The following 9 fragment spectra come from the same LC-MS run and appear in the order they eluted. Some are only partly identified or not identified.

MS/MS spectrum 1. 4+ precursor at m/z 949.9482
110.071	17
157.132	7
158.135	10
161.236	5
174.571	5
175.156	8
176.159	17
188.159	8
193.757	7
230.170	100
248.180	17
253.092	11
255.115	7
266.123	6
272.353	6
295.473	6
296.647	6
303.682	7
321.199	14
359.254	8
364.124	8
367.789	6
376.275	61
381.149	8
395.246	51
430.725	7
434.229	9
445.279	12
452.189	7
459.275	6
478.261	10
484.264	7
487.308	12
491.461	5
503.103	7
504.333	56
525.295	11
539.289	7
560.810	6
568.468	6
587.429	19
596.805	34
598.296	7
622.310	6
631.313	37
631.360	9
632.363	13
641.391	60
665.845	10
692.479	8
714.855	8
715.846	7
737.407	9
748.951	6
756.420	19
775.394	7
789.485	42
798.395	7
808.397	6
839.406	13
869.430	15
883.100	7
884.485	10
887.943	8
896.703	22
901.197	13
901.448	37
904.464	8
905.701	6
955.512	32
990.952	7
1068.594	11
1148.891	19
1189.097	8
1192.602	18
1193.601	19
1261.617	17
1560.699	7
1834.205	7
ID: (tmt)-K(tmt)SDGAC(cam)DS(ph)PSS(ph)DK(tmt)ENSSQIAQDHQK(tmt) picked at isotope +1
Est. probability: 0.35
Runners-up: (tmt)-K(tmt)SDGAC(cam)DS(ph)PS(ph)SDK(tmt)ENSSQIAQDHQK(tmt) picked at isotope +1 (prob. 0.25); (tmt)-K(tmt)SDGAC(cam)DS(ph)PSSDK(tmt)ENS(ph)SQIAQDHQK(tmt) picked at isotope +1 (prob. 0.20); (tmt)-K(tmt)SDGAC(cam)DS(ph)PSSDK(tmt)ENSS(ph)QIAQDHQK(tmt) picked at isotope +1 (prob. 0.15)
Protein match: Tyrosine-protein kinase BAZ1B (BAZ1B, Q9UIG0); Organism: Homo sapiens
Peak identities (best match): 110.071 -> imm. H, 230.170 -> intact tag, 253.092 -> internal DH, 266.123 -> internal HQ, 321.199 -> y3(2+), 376.275 -> y1, 381.149 -> internal QDH, 395.246 -> b3(2+), 434.229 -> y5-17(2+), 452.189 -> internal AQDH, 459.275 -> b5(2+), 478.261 -> y6(2+), 487.308 -> y2-17, 504.333 -> y2, 539.289 -> b6(2+), 587.429 -> b1, 596.805 -> b7(2+), 631.313 -> b8-98(2+), 641.391 -> y3, 756.420 -> y4, 789.485 -> b3, 798.395 -> y12-18(2+), 884.485 -> y5, 955.512 -> y6, 1068.594 -> y7, 1192.602 -> b7, 1193.601 -> b7 M+1, 1261.617 -> b8-98

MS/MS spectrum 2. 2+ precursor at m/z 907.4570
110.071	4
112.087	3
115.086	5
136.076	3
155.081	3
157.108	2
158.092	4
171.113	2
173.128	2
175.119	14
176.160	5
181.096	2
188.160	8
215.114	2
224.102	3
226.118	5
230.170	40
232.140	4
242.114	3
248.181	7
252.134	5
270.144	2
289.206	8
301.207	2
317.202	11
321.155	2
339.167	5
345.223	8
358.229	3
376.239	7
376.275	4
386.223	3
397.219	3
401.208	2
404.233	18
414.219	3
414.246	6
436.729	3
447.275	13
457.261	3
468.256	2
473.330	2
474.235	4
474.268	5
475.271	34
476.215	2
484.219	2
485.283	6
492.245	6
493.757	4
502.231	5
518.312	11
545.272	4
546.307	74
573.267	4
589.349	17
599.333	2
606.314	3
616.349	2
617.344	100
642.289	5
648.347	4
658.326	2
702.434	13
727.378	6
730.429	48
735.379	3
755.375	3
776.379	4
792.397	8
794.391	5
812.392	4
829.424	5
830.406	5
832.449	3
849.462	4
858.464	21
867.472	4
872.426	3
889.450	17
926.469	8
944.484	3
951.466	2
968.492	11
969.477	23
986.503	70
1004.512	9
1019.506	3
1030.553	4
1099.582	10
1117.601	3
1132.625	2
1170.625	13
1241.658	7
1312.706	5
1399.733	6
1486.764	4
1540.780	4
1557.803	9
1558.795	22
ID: (tmt)-SSAAALPPGSYAS(ph)LGR
Est. probability: 0.95
Runners-up: nothing close
Calculated monoisotopic mass: 1812.8974 Da; Protein match: CLIP-associating protein 1 (CLASP1, Q7Z460); Organism: Homo sapiens
Peak identities: 112.087 -> imm. R-17, 136.076 -> imm. Y, 155.081 -> internal PG, 157.108 -> y1-18, 158.092 -> y1-17, 171.113 -> internal LG, 175.119 -> y1, 215.114 -> y2-17, 224.102 -> internal PGS-18, 230.170 -> intact tag, 232.140 -> y2, 242.114 -> internal PGS, 252.134 -> internal PPG, 289.206 -> a1, 317.202 -> b1, 339.167 -> internal PPGS, 345.223 -> y3, 376.239 -> a2, 386.223 -> b2-18, 404.233 -> b2, 414.246 -> y4-98, 447.275 -> a3, 457.261 -> b3-18, 475.271 -> b3, 476.215 -> internal PGSYA, 485.283 -> y5-98, 493.757 -> y10-98(2+), 502.231 -> internal PPGSY, 518.312 -> a4, 546.307 -> b4, 573.267 -> internal PPGSYA, 589.349 -> a5, 599.333 -> b5-18, 617.344 -> b5, 648.347 -> y6-98, 702.434 -> a6, 730.429 -> b6, 735.379 -> y7-98, 792.397 -> y8-98, 858.464 -> prec-98(2+), 889.450 -> y9-98, 986.503 -> y10-98, 1099.582 -> y11-98, 1170.625 -> y12-98, 1241.658 -> y13-98, 1312.706 -> y14-98, 1399.733 -> y15-98

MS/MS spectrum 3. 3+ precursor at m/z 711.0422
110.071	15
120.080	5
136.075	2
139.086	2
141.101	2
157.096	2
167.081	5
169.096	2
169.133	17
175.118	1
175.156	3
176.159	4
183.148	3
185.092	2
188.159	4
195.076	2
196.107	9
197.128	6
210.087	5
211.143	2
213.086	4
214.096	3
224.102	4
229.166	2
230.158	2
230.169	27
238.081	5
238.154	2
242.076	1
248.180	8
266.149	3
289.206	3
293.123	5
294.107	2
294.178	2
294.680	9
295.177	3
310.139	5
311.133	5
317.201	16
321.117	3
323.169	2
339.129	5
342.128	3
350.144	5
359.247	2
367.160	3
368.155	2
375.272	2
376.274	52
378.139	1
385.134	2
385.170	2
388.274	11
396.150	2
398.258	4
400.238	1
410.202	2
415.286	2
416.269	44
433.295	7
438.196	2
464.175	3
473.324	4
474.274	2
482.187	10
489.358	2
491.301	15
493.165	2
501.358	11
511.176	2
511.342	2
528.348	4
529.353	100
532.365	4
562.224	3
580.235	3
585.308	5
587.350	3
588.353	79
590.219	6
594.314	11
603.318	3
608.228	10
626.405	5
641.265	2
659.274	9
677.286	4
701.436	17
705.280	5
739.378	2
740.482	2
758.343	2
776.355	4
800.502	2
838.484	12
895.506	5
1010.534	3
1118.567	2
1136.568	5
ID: (tmt)-SVLPPDGN(deam)GS(ph)PVLPDK(tmt)
Est. probability: 0.90
Runners-up: nothing close
Calculated monoisotopic mass: 2130.1015 Da; Protein match: ADP-ribosylation factor-like protein 6-interacting protein 6 (ARL6IP6, Q8N6S5); Organism: Homo sapiens
Peak identities: 169.133 -> internal PV-28, 183.148 -> internal LP-28, 185.092 -> internal PD-28, 197.128 -> internal PV, 211.143 -> internal LP, 213.086 -> internal PD, 230.169 -> intact tag, 289.206 -> a1, 294.680 -> y3(2+), 310.139 -> internal PPD, 317.201 -> b1, 359.247 -> y1-17, 367.160 -> internal PPDG, 376.274 -> y1, 385.134 -> internal PDGN(deam), 388.274 -> a2, 398.258 -> b2-18, 416.269 -> b2, 474.274 -> y2-17, 482.187 -> internal PPDGN(deam), 491.301 -> y2, 501.358 -> a3, 511.342 -> b3-18, 529.353 -> b3, 588.353 -> y3, 626.405 -> b4, 701.436 -> y4, 800.502 -> y5, 838.484 -> b6, 895.506 -> b7, 1010.534 -> b8, 1136.568 -> b10-98

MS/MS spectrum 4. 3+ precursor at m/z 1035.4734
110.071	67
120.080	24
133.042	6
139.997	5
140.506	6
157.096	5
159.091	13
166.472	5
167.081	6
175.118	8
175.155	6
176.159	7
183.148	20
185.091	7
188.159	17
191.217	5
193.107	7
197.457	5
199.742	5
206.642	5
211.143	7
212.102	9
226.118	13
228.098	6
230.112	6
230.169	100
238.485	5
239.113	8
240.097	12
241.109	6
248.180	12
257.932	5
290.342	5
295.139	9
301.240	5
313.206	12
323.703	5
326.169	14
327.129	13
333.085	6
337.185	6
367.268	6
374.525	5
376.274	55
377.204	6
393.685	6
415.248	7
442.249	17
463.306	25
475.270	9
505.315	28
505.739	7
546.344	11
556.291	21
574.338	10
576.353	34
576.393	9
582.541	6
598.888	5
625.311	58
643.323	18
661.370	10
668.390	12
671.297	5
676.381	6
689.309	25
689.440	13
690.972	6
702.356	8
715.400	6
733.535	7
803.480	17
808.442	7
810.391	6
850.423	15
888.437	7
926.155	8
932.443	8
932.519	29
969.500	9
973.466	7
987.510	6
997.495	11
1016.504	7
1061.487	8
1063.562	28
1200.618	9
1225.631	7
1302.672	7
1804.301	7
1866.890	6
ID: (tmt)-M(ox)ENS(ph)PQFPIDGC(cam)TTHMENLAEK(tmt) picked at isotope +1
Est. probability: 0.99
Runners-up: nothing close
Calculated monoisotopic mass: 3102.3904 Da; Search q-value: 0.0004; Protein match: Metal transporter CNNM4 (CNNM4, Q6P4Q7); Organism: Homo sapiens
Peak identities: 110.071 -> imm. H, 120.080 -> imm. F, 133.042 -> imm. C(cam), 230.169 -> intact tag, 326.169 -> internal PID, 333.085 -> internal DGC(cam), 376.274 -> y1, 377.204 -> b1, 442.249 -> b2-64, 505.315 -> y2, 556.291 -> b3-64, 576.353 -> y3, 689.309 -> b4-98, 689.440 -> y4, 803.480 -> y5, 810.391 -> y12(2+), 932.519 -> y6, 1061.487 -> b7-98, 1063.562 -> y7, 1200.618 -> y8

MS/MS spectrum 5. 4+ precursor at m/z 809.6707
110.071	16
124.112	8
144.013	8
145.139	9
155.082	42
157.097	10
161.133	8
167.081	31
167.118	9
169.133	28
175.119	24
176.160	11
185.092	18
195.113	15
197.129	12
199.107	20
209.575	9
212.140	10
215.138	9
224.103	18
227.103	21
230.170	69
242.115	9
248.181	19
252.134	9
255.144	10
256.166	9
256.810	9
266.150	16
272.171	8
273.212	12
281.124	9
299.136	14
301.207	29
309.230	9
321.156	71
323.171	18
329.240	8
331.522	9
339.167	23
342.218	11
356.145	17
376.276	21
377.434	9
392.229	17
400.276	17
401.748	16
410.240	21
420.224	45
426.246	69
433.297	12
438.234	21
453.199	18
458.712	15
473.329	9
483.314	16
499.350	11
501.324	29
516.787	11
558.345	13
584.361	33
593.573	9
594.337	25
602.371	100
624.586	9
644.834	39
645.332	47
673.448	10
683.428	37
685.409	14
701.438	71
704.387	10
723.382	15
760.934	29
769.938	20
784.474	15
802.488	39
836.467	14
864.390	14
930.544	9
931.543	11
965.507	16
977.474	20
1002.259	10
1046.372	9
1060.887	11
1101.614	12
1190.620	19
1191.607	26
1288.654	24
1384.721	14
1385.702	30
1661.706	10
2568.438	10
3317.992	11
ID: (tmt)-AVTTVTQST(ph)PVPGPSVPPPEELQVSPGPR picked at isotope +2
Est. probability: 0.35
Runners-up: (tmt)-AVTTVTQS(ph)TPVPGPSVPPPEELQVSPGPR picked at isotope +2 (prob. 0.30); (tmt)-AVTTVTQSTPVPGPSVPPPEELQVS(ph)PGPR picked at isotope +2 (prob. 0.15); (tmt)-AVTTVTQSTPVPGPS(ph)VPPPEELQVSPGPR picked at isotope +2 (prob. 0.05)
Protein match: Host cell factor 1 (HCFC1, P51610); Organism: Homo sapiens
Peak identities (best match): 175.119 -> y1, 224.103 -> internal GPS-18, 230.170 -> intact tag, 242.115 -> internal GPS, 252.134 -> internal PGP, 255.144 -> y2-17, 272.171 -> y2, 273.212 -> a1, 301.207 -> b1, 339.167 -> internal PGPS, 356.145 -> internal PEE, 400.276 -> b2, 426.246 -> y4, 438.234 -> internal PGPSV, 453.199 -> internal PPEE, 473.329 -> a3, 483.314 -> b3-18, 501.324 -> b3, 584.361 -> b4-18, 594.337 -> y6-18, 602.371 -> b4, 644.834 -> y12-17(2+), 645.332 -> y12-17(2+) M+1, 673.448 -> a5, 683.428 -> b5-18, 701.438 -> b5, 723.382 -> y7-17, 784.474 -> b6-18, 802.488 -> b6, 836.467 -> y8-17, 930.544 -> b7, 931.543 -> b7 M+1, 965.507 -> y9-17, 1190.620 -> y11-18, 1191.607 -> y11-17, 1288.654 -> y12-17, 1384.721 -> y13-18, 1385.702 -> y13-17

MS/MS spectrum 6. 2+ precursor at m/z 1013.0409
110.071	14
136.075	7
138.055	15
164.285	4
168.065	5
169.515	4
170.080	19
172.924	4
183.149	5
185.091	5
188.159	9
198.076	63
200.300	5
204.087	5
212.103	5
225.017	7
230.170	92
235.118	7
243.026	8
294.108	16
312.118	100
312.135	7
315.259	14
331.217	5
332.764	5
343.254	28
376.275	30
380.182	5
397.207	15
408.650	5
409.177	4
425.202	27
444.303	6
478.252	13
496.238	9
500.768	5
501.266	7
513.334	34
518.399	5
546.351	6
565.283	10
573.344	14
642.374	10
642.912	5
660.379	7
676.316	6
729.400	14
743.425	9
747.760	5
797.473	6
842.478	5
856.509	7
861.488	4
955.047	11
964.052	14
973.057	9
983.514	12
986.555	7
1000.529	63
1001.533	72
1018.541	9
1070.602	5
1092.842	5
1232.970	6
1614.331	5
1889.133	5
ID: (tmt)-ITESS(ph)LVEITEHK(tmt) picked at isotope +1
Est. probability: 0.95
Runners-up: nothing close
Calculated monoisotopic mass: 2023.0644 Da; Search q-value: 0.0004; Protein match: Protein SCAF11 (SCAF11, Q99590); Organism: Homo sapiens
Peak identities: 110.071 -> imm. H, 230.170 -> intact tag, 315.259 -> a1, 343.254 -> b1, 376.275 -> y1, 444.303 -> b2, 513.334 -> y2, 573.344 -> b3, 642.374 -> y3, 660.379 -> b4, 729.400 -> b5-98, 743.425 -> y4, 842.478 -> b6-98, 856.509 -> y5, 1070.602 -> b8-98

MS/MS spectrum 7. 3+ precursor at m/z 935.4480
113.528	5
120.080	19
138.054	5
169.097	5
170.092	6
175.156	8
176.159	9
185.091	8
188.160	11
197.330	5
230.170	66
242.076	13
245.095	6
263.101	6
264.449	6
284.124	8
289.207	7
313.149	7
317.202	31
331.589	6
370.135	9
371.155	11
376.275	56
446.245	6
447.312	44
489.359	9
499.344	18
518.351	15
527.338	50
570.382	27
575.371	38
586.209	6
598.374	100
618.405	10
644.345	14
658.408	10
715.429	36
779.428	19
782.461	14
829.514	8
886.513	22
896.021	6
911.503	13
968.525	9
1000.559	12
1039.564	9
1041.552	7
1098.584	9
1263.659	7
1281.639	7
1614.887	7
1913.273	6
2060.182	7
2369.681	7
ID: (tmt)-SPLAPSEGAGS(ph)DVFDGDLGM(ox)GAAK(tmt) picked at isotope +1
Est. probability: 0.99
Runners-up: nothing close
Calculated monoisotopic mass: 2802.3189 Da; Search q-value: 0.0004; Protein match: Receptor tyrosine-protein kinase erbB-2 (ERBB2, P04626); Organism: Homo sapiens
Peak identities: 120.080 -> imm. F, 169.097 -> internal AP, 185.091 -> internal PS, 230.170 -> intact tag, 263.101 -> internal FD, 289.207 -> a1, 317.202 -> b1, 371.155 -> internal PSEG, 376.275 -> y1, 447.312 -> y2, 499.344 -> a3, 518.351 -> y3, 527.338 -> b3, 570.382 -> a4, 575.371 -> y4, 598.374 -> b4, 658.408 -> y5-64, 715.429 -> y6-64, 779.428 -> y6, 782.461 -> b6, 911.503 -> b7, 968.525 -> b8, 1000.559 -> y9-64, 1039.564 -> b9

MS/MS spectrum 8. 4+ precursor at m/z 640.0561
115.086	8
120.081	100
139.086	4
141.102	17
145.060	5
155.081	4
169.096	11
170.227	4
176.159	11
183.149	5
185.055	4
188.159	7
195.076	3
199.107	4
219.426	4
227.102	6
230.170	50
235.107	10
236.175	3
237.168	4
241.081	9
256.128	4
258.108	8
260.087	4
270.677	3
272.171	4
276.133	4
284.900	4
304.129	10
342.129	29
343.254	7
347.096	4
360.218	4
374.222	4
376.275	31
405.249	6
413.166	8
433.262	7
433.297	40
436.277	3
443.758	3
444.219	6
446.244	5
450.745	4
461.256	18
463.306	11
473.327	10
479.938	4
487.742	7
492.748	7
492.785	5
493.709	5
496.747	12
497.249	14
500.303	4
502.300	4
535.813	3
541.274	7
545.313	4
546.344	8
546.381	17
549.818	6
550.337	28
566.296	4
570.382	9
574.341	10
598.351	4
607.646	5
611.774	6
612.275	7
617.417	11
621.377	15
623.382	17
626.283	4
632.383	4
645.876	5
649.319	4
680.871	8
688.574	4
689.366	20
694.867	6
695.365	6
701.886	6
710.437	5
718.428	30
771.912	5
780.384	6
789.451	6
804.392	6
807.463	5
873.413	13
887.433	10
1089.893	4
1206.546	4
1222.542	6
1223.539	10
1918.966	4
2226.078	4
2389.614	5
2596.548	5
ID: (tmt)-SGSLDDS(ph)FSDFQELPASSK(tmt) picked at isotope +2
Est. probability: 0.70
Runners-up: (tmt)-SGSLDDSFS(ph)DFQELPASSK(tmt) picked at isotope +2 (prob. 0.30)
Protein match: Synergin gamma (SYNRG, Q9UMZ2); Organism: Homo sapiens
Peak identities (best match): 120.081 -> imm. F, 230.170 -> intact tag, 256.128 -> internal PAS, 374.222 -> b2, 376.275 -> y1, 433.262 -> a3, 461.256 -> b3, 463.306 -> y2, 546.344 -> a4, 550.337 -> y3, 574.341 -> b4, 621.377 -> y4, 689.366 -> b5, 718.428 -> y5, 804.392 -> b6, 873.413 -> b7-98, 1222.542 -> b10-98, 1223.539 -> b10-98 M+1

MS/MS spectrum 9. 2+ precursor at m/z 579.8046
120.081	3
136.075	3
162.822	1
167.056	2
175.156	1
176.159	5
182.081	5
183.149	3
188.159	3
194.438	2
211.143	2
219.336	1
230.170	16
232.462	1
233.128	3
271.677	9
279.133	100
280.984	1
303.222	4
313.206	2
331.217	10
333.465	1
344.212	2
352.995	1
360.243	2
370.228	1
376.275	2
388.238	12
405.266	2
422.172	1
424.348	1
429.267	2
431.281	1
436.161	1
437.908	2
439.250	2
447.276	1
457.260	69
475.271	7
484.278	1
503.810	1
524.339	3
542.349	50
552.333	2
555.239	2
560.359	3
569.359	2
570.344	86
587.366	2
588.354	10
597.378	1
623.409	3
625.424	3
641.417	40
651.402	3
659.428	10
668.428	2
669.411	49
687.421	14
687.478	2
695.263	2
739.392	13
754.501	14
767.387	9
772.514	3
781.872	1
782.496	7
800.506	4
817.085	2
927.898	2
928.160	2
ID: (tmt)-TGS(ph)IVLPY
Est. probability: 0.99
Runners-up: nothing close
Calculated monoisotopic mass: 1157.5936 Da; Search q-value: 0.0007; Protein match: Dedicator of cytokinesis protein 5 (DOCK5, Q9H7D0); Organism: Homo sapiens
Peak identities: 136.075 -> imm. Y, 182.081 -> y1, 183.149 -> internal LP-28, 211.143 -> internal LP, 230.170 -> intact tag, 279.133 -> y2, 303.222 -> a1, 331.217 -> b1, 360.243 -> a2, 370.228 -> b2-18, 388.238 -> b2, 457.260 -> b3-98, 555.239 -> b3, 570.344 -> b4-98, 669.411 -> b5-98, 739.392 -> a5, 767.387 -> b5, 782.496 -> b6-98

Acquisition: This one is from Homo sapiens. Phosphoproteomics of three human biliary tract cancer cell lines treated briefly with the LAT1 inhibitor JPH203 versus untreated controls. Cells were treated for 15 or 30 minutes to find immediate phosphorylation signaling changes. Digestion of the proteins employed trypsin. Instrument used: Q Exactive.